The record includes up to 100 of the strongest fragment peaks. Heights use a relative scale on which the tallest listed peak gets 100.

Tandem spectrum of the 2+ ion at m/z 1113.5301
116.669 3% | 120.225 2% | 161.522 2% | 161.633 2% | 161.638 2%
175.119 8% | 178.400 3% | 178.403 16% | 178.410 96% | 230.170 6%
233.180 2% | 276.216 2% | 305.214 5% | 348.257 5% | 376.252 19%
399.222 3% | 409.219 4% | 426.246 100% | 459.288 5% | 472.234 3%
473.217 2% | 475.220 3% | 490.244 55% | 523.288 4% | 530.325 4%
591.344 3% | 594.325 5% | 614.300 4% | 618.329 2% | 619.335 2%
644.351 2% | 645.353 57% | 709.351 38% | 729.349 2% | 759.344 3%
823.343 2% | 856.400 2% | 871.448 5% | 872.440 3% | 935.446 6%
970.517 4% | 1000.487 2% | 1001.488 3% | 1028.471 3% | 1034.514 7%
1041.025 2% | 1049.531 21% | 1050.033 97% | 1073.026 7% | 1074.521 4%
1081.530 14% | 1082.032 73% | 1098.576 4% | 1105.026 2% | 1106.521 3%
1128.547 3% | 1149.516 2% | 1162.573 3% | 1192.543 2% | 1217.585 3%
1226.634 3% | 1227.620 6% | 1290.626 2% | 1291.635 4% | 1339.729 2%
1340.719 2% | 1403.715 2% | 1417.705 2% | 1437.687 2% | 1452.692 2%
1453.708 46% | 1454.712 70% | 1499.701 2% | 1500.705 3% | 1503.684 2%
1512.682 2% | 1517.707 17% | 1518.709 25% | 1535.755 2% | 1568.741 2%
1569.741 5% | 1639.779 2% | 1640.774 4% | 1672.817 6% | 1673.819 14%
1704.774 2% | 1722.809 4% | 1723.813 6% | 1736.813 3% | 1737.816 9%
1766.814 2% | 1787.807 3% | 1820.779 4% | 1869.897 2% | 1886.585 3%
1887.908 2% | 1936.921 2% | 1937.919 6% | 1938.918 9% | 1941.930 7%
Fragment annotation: 175.119 [y1], 305.214 [intact tag], 348.257 [a1], 376.252 [b1], 426.246 [y4-CH4SO], 459.288 [b2-CH4SO], 472.234 [y4-H2O], 473.217 [y4-NH3], 490.244 [y4], 523.288 [b2], 530.325 [b3-CH4SO], 594.325 [b3], 645.353 [b4-CH4SO], 709.351 [b4], 759.344 [y7-CH4SO], 823.343 [y7], 871.448 [b6-CH4SO], 935.446 [b6], 970.517 [b7-CH4SO], 1000.487 [y9-CH4SO], 1001.488 [y9-CH4SO isotope], 1034.514 [b7], 1081.530 [parent-CH4SO²⁺], 1098.576 [b8-CH4SO], 1128.547 [y10-CH4SO], 1162.573 [b8], 1192.543 [y10], 1226.634 [b9-CH4SO], 1227.620 [y11-CH4SO], 1290.626 [b9], 1403.715 [b10], 1453.708 [y13-CH4SO], 1454.712 [y13-CH4SO isotope], 1499.701 [y13-H2O], 1500.705 [y13-H2O isotope], 1517.707 [y13], 1518.709 [y13 isotope], 1568.741 [y14-CH4SO], 1639.779 [y15-CH4SO], 1672.817 [b13-CH4SO], 1736.813 [b13]
ID: [+304.2071]-AM[+15.9949]ADPEVQQIMSDPAM[+15.9949]R
Chance of being right: 99%
Modified residues: a TMTpro tag on the N-terminus, oxidation on M2 and oxidation on M16
Formula: C85[13C]7H153N23[15N]2O32S3
Monoisotopic mass: 2225.0451 Da
Error: +0.2 ppm
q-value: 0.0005
From protein: Stress-induced-phosphoprotein 1 (STIP1, P31948)
Observed mass: 2225.046 Da
Order not fixed by the main ion series: P5-E6, M11-D13, P14-M16

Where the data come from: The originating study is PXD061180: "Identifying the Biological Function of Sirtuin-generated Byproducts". Sample source (organism): Homo sapiens. The sample: strain: HCT116; material: cell lysate; extract: soluble fraction after 48-58 °C heat gradient; multiplexed treatments: water control, O-acetyl-ADP-ribose, ADP-ribose, nicotinamide, NAD, AMP (1 mM each). Protease used: trypsin. Acquisition details: instrument Orbitrap Fusion Lumos, fragmentation HCD.